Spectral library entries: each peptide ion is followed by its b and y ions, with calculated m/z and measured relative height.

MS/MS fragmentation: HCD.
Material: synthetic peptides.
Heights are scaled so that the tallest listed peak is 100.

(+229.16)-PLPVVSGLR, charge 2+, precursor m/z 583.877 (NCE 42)
175.119 81 y1
288.203 4 y2
327.223 9 b1
345.224 10 y3
364.227 2 y7 2+
432.257 13 y4
440.307 100 b2
531.325 10 y5
537.360 6 b3
630.393 6 y6
636.428 61 b4
727.446 88 y7
735.497 19 b5
822.529 13 b6
840.530 13 y8
879.550 21 b7

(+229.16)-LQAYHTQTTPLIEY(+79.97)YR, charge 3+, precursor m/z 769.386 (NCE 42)
175.119 28 y1
338.182 7 y2
343.254 25 b1
421.740 21 b5 2+
471.313 60 b2
472.264 21 b6 2+
536.293 5 b7 2+
542.350 100 b3
581.212 16 y3
637.341 1 b9 2+
705.413 84 b4
710.255 11 y4
823.339 13 y5
842.472 7 b5
936.423 8 y6
943.520 2 b6
1033.475 25 y7
1134.523 3 y8
1235.571 3 y9

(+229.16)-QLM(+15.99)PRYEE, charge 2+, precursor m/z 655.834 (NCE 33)
148.060 11 y1
277.103 10 y2
358.229 86 b1
436.255 40 b5 2+
440.166 10 y3
471.313 54 b2
517.786 11 b6 2+
582.308 99 b7 2+
618.348 100 b3
693.320 38 y5
953.440 12 y7

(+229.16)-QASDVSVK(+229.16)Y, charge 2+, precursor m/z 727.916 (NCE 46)
182.081 2 y1
358.229 50 b1
429.266 18 b2
516.298 12 b3
539.339 24 y2
631.325 100 b4
638.407 6 y3
725.440 9 y4
730.393 20 b5
817.425 23 b6
824.508 8 y5
916.494 4 b7
1097.604 2 y8

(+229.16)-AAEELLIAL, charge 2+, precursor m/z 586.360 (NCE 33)
132.102 7 y1
203.139 17 y2
316.223 2 y3
501.287 3 b3
630.330 31 b4
743.414 88 b5
856.498 100 b6
969.582 9 b7
1040.619 2 b8

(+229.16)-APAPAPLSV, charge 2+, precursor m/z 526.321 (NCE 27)
118.086 1 y1
205.118 17 y2
301.207 3 b1
318.202 1 y3
415.255 25 y4
469.297 12 b3
566.350 1 b4
583.345 2 y6
637.387 100 b5
847.524 14 b7
934.556 1 b8

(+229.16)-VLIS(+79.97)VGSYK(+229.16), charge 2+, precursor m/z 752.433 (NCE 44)
329.239 100 b1
376.276 57 y1
442.323 61 b2
539.339 16 y2
555.407 15 b3
626.371 11 y3
683.393 26 y4
782.461 10 y5

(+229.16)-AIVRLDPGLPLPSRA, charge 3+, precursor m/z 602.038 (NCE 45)
246.156 5 y2
301.207 21 b1
335.234 30 b4 2+
377.235 3 y7 2+
391.776 3 b5 2+
414.291 40 b2
430.241 20 y4
449.290 100 b6 2+
513.360 15 b3
526.327 15 b8 2+
543.325 6 y5
582.869 17 b9 2+
631.395 5 b10 2+
640.378 28 y6
669.461 7 b4
753.462 4 y7
810.483 5 y8
907.536 55 y9

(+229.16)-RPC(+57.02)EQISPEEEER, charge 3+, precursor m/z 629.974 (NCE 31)
175.119 25 y1
193.639 2 b1 2+
304.162 50 y2
386.271 4 b1
386.702 17 b4 2+
394.675 14 y6 2+
433.204 11 y3
438.191 6 y7 2+
450.732 21 b5 2+
507.274 20 b6 2+
550.790 42 b7 2+
562.247 11 y4
599.316 2 b8 2+
663.837 38 b9 2+
691.289 5 y5
728.359 45 b10 2+
751.825 1 y12 2+
772.397 3 b4
788.342 42 y6
792.880 100 b11 2+
857.401 34 b12 2+
875.374 31 y7
900.456 3 b5
988.458 8 y8
1013.540 4 b6
1100.572 7 b7
1116.517 7 y9

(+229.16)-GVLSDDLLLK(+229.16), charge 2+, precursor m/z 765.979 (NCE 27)
287.192 14 b1
376.276 75 y1
386.260 49 b2
489.360 40 y2
499.344 40 b3
586.376 13 b4
602.444 23 y3
701.403 63 b5
715.528 84 y4
816.430 100 b6
830.555 59 y5
929.514 29 b7
945.582 17 y6
1032.614 38 y7
1042.598 49 b8
1145.698 35 y8
1155.682 45 b9
1244.766 11 y9

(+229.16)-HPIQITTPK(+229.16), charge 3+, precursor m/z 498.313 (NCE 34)
232.645 1 b2 2+
237.168 22 y2 2+
287.692 3 y3 2+
289.187 10 b3 2+
353.216 84 b4 2+
367.229 45 b1
376.276 24 y1
409.758 7 b5 2+
460.282 3 b6 2+
464.282 5 b2
473.328 100 y2
574.376 16 y3
577.366 37 b3
675.424 23 y4
705.424 22 b4
788.508 7 y5
818.509 3 b5
916.567 2 y6

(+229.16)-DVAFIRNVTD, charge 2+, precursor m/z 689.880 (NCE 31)
235.092 15 y2
345.197 69 b1
444.266 27 b2
466.282 30 b6 2+
515.303 39 b3
523.303 33 b7 2+
572.837 36 b8 2+
623.361 100 b9 2+
662.371 54 b4
717.389 12 y6
775.455 28 b5
864.457 8 y7
935.495 21 y8
1034.563 36 y9

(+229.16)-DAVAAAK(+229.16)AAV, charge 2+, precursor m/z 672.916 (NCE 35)
345.197 62 b1
416.234 73 b2
515.303 81 b3
543.340 96 b7 2+
578.858 97 b8 2+
586.340 50 b4
614.377 100 b9 2+
617.418 25 y4
657.377 48 b5
688.456 33 y5
728.414 35 b6
759.493 40 y6
830.530 72 y7
929.598 32 y8
1000.635 35 y9

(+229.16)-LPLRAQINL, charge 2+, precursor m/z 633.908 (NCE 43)
132.102 4 y1
246.145 11 y2
343.254 100 b1
355.250 16 b4 2+
359.229 2 y3
390.768 4 b5 2+
440.307 6 b2
454.798 17 b6 2+
462.785 1 y8 2+
511.340 4 b7 2+
553.391 18 b3
568.361 8 b8 2+
709.492 2 b4
714.426 4 y6
780.529 5 b5
827.510 2 y7
908.588 4 b6
924.562 50 y8